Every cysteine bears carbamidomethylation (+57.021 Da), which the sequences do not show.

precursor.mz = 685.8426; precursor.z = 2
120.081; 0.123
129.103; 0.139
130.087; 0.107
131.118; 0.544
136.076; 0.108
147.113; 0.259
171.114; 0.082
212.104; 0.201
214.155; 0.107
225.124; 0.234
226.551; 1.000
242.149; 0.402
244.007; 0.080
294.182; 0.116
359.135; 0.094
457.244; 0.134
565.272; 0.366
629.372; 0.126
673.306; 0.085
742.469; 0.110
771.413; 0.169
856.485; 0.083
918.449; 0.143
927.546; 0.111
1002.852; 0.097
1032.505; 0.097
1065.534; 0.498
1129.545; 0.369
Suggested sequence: IQPNM(+15.99)GSAVYFK, probability 99%
PTMs: oxidation on M5 | Formula: C62H95N15O18S | Error: +0.5 ppm | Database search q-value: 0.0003 | Residues whose order the peaks leave open: I1-Q2, P3-N4, G6-V9
Annotation: 120.08 imm. F; 129.10 y1-H2O; 130.09 y1-NH3; 136.08 imm. Y; 147.11 y1; 171.11 AV internal; 212.10 PN internal; 214.16 a2; 225.12 b2-NH3; 242.15 b2; 294.18 y2; 457.24 y3; 565.27 y10++; 771.41 y7; 918.45 y8; 1065.53 y10-CH4SO; 1129.55 y10

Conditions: organism=Fomitopsis pinicola. Digestion of the proteins employed trypsin. Instrument of acquisition: Orbitrap Exploris 480.